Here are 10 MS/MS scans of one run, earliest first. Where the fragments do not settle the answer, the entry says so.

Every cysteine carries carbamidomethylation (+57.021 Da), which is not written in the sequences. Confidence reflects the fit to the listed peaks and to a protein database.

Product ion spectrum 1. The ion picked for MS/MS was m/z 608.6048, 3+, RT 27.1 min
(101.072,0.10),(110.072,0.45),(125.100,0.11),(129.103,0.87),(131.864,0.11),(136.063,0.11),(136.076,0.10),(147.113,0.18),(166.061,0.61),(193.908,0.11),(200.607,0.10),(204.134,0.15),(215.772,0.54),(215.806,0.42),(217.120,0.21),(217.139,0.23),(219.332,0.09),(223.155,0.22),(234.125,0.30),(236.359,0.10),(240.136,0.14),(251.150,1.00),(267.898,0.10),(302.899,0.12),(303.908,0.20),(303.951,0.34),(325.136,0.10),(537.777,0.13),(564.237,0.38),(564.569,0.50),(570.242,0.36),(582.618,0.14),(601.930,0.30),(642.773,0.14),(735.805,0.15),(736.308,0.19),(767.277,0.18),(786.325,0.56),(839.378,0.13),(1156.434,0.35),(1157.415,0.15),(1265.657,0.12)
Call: no peptide assigned

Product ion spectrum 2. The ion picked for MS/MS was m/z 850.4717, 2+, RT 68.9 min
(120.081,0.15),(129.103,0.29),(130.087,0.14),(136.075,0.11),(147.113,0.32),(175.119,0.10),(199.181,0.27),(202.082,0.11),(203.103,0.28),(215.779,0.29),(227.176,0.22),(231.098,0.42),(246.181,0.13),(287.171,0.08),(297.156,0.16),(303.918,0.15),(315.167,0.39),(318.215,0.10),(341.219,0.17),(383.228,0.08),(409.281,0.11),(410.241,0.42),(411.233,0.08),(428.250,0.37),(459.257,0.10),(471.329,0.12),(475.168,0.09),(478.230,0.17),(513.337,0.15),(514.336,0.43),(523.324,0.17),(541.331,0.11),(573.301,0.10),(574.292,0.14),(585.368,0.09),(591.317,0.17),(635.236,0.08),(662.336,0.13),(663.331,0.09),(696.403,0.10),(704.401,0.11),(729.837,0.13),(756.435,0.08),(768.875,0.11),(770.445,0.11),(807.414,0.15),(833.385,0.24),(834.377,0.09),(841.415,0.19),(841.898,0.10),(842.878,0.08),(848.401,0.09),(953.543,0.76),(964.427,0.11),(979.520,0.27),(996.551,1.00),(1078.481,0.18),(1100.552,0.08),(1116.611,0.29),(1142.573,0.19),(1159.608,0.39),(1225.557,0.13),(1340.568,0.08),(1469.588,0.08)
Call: LINSLYPEGQAPVK[Carbamyl]K, 0.90
Calculated monoisotopic mass: 1698.9305 Da
Error: -1.0 ppm
From protein: Transgelin-2 (Tagln2, Q9WVA4)
Residues the ladder does not order: P7-E8, G9-Q10, P12-V13
Explained peaks:
| m/z | ion |
|---|---|
| 129.103 | y1-18 |
| 130.087 | y1-17 |
| 136.075 | immonium Y |
| 147.113 | y1 |
| 199.181 | a2 |
| 202.082 | internal NS |
| 227.176 | b2 |
| 297.156 | internal QAP |
| 315.167 | internal INS |
| 318.215 | y2 |
| 341.219 | b3 |
| 410.241 | b4-18 |
| 428.250 | b4 |
| 478.230 | internal NSLY |
| 513.337 | a5 |
| 514.336 | y4 |
| 523.324 | b5-18 |
| 541.331 | b5 |
| 585.368 | y5 |
| 696.403 | y6-17 |
| 704.401 | b6 |
| 770.445 | y7 |
| 979.520 | y9-17 |
| 996.551 | y9 |
| 1142.573 | y10-17 |
| 1159.608 | y10 |

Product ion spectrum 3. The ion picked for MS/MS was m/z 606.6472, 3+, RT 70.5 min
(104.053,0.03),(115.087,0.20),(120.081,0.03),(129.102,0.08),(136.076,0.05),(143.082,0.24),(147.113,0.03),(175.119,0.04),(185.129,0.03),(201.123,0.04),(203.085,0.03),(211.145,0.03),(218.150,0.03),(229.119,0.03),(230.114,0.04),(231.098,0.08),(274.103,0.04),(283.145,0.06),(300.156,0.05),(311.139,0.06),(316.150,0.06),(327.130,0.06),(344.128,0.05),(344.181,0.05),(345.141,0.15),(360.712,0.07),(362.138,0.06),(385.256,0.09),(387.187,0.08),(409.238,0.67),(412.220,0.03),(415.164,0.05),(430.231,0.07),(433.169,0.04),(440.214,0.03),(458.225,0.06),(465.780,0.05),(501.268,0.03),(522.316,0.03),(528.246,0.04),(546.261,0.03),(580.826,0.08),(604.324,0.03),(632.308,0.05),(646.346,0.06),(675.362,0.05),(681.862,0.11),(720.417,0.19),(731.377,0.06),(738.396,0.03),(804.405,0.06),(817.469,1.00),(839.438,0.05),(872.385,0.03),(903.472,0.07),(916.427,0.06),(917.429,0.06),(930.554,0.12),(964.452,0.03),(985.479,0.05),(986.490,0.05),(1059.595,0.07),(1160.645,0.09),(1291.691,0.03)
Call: none found

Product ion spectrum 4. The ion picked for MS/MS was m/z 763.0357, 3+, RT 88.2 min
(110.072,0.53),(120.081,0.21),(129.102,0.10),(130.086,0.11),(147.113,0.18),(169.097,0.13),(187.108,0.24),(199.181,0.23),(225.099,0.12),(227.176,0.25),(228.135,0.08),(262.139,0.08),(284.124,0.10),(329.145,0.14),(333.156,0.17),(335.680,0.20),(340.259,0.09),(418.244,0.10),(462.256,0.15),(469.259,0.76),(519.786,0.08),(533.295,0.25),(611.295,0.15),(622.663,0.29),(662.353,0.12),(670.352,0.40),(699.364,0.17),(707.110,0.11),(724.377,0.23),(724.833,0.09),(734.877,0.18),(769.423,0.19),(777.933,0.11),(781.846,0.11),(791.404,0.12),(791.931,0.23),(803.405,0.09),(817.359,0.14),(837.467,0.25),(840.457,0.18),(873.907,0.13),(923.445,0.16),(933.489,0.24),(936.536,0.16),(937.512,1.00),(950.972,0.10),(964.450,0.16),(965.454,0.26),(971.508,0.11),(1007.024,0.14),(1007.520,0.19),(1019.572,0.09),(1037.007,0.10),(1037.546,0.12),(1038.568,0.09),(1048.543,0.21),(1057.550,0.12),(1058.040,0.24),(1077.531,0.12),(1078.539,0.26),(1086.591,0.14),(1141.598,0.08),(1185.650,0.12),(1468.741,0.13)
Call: DVGGIVLAN[Deamidated]ACGPCIGQWDRK, 0.40 / DVGGIVLANACGPCIGQ[Deamidated]WDRK, 0.25
Explained peaks, taking the likeliest candidate:
| m/z | ion |
|---|---|
| 129.102 | y1-18 |
| 130.086 | y1-17 |
| 147.113 | y1 |
| 187.108 | a2 |
| 329.145 | b4 |
| 418.244 | y3 |
| 781.846 | y13(2+) |
| 817.359 | y14(2+) |
| 840.457 | b9 |
| 873.907 | y15(2+) |
| 923.445 | y16(2+) |
| 1037.007 | y19(2+) |
| 1077.531 | y20-18(2+) |

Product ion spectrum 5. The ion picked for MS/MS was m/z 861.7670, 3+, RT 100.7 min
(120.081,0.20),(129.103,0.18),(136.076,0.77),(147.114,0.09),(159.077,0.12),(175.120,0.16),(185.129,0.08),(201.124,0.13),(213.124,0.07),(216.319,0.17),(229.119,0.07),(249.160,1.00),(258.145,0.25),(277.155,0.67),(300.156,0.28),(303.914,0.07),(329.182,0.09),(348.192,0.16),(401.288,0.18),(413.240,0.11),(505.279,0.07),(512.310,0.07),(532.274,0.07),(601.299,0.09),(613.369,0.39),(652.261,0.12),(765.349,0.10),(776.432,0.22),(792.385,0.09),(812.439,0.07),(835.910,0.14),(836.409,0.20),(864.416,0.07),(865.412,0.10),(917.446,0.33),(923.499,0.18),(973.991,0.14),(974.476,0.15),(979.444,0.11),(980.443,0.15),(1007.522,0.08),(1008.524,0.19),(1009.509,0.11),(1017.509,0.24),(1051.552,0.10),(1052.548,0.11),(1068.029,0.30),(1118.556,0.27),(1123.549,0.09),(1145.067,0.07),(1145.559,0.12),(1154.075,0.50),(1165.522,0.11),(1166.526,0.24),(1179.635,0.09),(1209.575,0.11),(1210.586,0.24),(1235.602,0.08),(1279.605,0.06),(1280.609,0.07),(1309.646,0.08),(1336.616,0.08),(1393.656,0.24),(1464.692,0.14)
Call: LYATTSLYSAW[Dioxidation]DKQFYPDLIR, 0.80
Explained peaks:
| m/z | ion |
|---|---|
| 120.081 | immonium F |
| 136.076 | immonium Y |
| 159.077 | internal SA |
| 175.120 | y1 |
| 201.124 | internal SL |
| 229.119 | internal DL |
| 249.160 | a2 |
| 277.155 | b2 |
| 348.192 | b3 |
| 401.288 | y3 |
| 532.274 | b5-18 |
| 613.369 | y5 |
| 776.432 | y6 |
| 835.910 | y13(2+) |
| 836.409 | y13(2+) M+1 |
| 917.446 | y14(2+) |
| 923.499 | y7 |
| 973.991 | y15(2+) |
| 1017.509 | y16(2+) |
| 1051.552 | y8 |
| 1052.548 | y8 M+1 |
| 1068.029 | y17(2+) |
| 1118.556 | y18(2+) |
| 1145.067 | y19-18(2+) |
| 1145.559 | y19-17(2+) |
| 1154.075 | y19(2+) |
| 1179.635 | y9 |
| 1235.602 | y20(2+) |

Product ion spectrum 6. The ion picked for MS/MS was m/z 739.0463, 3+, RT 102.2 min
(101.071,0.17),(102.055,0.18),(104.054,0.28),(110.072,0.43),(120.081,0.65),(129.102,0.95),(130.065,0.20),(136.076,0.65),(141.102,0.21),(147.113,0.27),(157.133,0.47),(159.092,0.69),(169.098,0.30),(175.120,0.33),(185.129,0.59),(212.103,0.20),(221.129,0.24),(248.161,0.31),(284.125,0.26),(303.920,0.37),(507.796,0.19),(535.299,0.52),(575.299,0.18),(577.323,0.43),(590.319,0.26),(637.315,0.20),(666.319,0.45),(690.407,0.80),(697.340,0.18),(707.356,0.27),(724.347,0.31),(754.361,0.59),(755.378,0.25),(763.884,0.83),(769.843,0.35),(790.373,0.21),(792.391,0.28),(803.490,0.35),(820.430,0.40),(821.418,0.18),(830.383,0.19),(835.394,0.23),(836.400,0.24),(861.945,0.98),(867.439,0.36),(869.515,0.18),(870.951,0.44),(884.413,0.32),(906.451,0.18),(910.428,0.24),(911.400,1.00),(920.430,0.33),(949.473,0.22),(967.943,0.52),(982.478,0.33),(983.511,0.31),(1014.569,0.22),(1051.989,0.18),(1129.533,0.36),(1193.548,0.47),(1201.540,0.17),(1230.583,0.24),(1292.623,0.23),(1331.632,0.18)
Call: KIWCFGPD[Dehydrated]GTGPNILTDITK, 0.20 / KIWCFGPDGT[Dehydrated]GPNILTDITK, 0.15
Explained peaks, taking the likeliest candidate:
| m/z | ion |
|---|---|
| 120.081 | immonium F |
| 129.102 | y1-18 |
| 147.113 | y1 |
| 159.092 | immonium W |
| 248.161 | y2 |
| 507.796 | y9(2+) |
| 577.323 | y5 |
| 690.407 | y6 |
| 754.361 | b14-18(2+) |
| 792.391 | b6 |
| 803.490 | y7 |
| 1201.540 | b11 |

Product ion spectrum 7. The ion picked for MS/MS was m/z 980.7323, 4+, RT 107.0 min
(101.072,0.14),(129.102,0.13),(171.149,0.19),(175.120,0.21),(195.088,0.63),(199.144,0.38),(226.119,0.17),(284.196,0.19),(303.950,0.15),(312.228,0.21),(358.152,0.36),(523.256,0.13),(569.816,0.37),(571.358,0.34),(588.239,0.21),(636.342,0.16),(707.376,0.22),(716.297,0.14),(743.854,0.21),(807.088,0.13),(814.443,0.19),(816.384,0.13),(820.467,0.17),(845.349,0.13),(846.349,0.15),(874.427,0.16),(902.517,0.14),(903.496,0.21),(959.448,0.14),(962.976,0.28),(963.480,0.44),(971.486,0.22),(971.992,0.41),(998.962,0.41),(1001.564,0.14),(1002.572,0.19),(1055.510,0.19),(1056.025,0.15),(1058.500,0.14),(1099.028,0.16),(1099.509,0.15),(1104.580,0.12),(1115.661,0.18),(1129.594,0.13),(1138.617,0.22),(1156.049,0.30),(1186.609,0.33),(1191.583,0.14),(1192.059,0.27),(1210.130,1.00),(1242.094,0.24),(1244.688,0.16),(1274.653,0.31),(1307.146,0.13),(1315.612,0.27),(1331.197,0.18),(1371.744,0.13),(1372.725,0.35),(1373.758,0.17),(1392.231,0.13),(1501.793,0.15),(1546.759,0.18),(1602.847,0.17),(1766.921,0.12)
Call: YGVKPHDIFEANDLFENTN[Deamidated]HTQVQSTLLALASM[Oxidation]AK, 0.15 / YGVKPHDIFEANDLFEN[Deamidated]TNHTQVQSTLLALASM[Oxidation]AK, 0.15 / YGVKPHDIFEAN[Deamidated]DLFENTNHTQVQSTLLALASM[Oxidation]AK, 0.10 / YGVKPHDIFEANDLFENTNHTQVQSTLLALASM[Oxidation]AK via the M+1 peak, 0.05
Explained peaks, taking the likeliest candidate:
| m/z | ion |
|---|---|
| 101.072 | immonium Q |
| 129.102 | y1-18 |
| 523.256 | y5 |
| 636.342 | y6 |
| 707.376 | y7 |
| 743.854 | b13(2+) |
| 820.467 | y8 |
| 1186.609 | b10 |

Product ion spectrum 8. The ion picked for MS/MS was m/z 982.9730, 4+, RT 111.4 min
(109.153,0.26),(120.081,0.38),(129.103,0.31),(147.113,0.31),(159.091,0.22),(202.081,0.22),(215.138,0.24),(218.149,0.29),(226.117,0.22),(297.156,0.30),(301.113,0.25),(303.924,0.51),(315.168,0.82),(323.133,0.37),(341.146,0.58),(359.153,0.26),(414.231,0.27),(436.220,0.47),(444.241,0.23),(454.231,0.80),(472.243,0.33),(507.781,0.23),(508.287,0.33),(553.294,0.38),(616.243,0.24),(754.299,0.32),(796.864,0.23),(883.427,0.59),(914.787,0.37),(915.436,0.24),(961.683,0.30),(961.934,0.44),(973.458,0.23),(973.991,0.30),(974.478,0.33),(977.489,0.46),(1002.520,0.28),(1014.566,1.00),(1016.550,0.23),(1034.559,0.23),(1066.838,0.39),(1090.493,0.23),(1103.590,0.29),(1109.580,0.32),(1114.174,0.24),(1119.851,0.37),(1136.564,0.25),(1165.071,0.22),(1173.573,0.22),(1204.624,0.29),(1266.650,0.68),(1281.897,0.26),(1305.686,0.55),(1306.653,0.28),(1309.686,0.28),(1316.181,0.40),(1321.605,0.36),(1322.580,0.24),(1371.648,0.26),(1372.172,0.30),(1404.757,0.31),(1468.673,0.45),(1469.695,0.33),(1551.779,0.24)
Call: EGATLVCGGN[Deamidated]QVPRPGFFFQPTVFTDVEDHMYIAK, 0.60 / EGATLVCGGNQVPRPGFFFQ[Deamidated]PTVFTDVEDHMYIAK, 0.10 / EGATLVCGGNQVPRPGFFFQPTVFTDVEDHMYIAK via the M+1 peak, 0.10 / EGATLVCGGNQ[Deamidated]VPRPGFFFQPTVFTDVEDHMYIAK, 0.10
From protein: Cytosolic 10-formyltetrahydrofolate dehydrogenase (Aldh1l1, Q8R0Y6)
Explained peaks, taking the likeliest candidate:
| m/z | ion |
|---|---|
| 120.081 | immonium F |
| 129.103 | y1-18 |
| 147.113 | y1 |
| 218.149 | y2 |
| 301.113 | internal GN[Deamidated]Q |
| 341.146 | b4-18 |
| 359.153 | b4 |
| 444.241 | a5 |
| 454.231 | b5-18 |
| 472.243 | b5 |
| 553.294 | b6-18 |
| 883.427 | y15(2+) |
| 914.787 | y23(3+) |
| 1066.838 | y28(3+) |
| 1321.605 | y11 |
| 1371.648 | y23(2+) |
| 1468.673 | y12 |

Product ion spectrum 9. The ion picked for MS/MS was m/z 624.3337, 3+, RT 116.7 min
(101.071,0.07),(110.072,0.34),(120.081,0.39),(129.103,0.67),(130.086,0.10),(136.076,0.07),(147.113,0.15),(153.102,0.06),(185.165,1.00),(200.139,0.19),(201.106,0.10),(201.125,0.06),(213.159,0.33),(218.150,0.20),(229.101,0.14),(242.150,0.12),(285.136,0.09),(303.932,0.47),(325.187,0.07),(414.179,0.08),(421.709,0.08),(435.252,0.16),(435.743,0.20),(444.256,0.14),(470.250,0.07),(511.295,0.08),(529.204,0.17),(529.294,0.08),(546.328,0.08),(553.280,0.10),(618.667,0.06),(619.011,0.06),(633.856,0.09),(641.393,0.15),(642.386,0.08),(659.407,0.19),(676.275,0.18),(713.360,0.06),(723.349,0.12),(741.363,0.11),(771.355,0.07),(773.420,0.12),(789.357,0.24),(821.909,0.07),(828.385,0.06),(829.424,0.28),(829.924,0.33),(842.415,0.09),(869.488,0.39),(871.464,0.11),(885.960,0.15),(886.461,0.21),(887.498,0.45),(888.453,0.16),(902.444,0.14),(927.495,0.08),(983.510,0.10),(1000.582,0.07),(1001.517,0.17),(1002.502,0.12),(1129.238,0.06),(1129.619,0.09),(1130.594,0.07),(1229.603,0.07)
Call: not identified

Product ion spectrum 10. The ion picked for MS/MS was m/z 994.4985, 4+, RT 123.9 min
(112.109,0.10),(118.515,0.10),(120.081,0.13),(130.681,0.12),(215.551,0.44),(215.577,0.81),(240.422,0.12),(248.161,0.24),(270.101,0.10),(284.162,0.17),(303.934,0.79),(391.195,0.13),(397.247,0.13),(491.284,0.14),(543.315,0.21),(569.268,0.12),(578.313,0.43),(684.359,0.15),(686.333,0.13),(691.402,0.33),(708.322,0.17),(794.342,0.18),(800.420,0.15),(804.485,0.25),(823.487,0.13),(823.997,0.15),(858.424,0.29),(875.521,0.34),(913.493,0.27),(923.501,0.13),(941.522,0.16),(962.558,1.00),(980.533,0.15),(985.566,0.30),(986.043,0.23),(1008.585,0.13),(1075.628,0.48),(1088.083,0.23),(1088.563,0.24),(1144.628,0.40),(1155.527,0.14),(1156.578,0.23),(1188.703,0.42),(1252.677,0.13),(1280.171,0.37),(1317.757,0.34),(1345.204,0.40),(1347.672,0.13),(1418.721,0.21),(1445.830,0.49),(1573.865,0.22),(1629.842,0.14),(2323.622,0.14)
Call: MRGPELGPETSMEGDVLDTLEALGYKGPLLEEQALSK via the M+1 peak, 0.55
Explained peaks:
| m/z | ion |
|---|---|
| 569.268 | b11-18(2+) |
| 684.359 | b6 |
| 708.322 | b13(2+) |
| 794.342 | b15(2+) |
| 923.501 | y17(2+) |
| 1088.083 | y20(2+) |
| 1144.628 | y21(2+) |
| 1155.527 | b11 |
| 1280.171 | y24(2+) |

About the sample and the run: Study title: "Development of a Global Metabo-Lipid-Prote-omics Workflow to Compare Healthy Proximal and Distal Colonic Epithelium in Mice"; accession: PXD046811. Organism of origin: Mus musculus. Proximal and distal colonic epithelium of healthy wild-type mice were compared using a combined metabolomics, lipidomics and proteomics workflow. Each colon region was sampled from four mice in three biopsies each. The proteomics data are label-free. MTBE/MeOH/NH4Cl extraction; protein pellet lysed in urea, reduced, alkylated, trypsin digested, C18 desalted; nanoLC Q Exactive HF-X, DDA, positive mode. Conditions of this sample: genotype: wild type; health: healthy. Cleaved with trypsin. Run on Q Exactive HF-X, fragmented with HCD.